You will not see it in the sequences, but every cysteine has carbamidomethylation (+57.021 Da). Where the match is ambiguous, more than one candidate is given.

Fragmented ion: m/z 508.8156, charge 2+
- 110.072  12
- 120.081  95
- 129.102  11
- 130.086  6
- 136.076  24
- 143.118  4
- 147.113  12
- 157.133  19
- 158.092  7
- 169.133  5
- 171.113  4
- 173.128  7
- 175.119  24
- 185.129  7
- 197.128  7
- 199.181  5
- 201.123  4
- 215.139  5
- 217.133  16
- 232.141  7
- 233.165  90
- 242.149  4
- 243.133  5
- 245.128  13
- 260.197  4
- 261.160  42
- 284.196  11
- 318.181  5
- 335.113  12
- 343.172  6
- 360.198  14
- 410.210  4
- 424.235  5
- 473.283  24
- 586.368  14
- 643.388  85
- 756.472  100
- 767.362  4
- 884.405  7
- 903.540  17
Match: LFLGLIQGR 0.99
PTMs: none; Chemical formula: C48H81N13O11; Calculated monoisotopic mass: 1015.6179 Da; Matched intensity: 74%; Order not fixed by the main ion series: none
Peak labels: 175.119 -> y1; 232.141 -> y2; 360.198 -> y3; 473.283 -> y4; 586.368 -> y5; 643.388 -> y6; 756.472 -> y7; 903.540 -> y8; 261.160 -> b2; 158.092 -> y1-NH3; 343.172 -> y3-NH3; 233.165 -> a2; 143.118 -> int LG-CO; 171.113 -> int LG; 242.149 -> int IQ; 284.196 -> int LGL; 318.181 -> int FLG; 120.081 -> imm. F

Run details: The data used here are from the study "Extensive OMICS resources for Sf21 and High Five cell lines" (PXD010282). The study covers Spodoptera frugiperda and Trichoplusia ni. The sample: strain: Sf21; material: cells; extract: tryptic peptides, high pH reversed-phase prefractionated; method: MaxQuant Andromeda peak list, HCD FTMS. enzyme=trypsin. Fragments with a clear isotope pattern were recalculated as singly charged ions.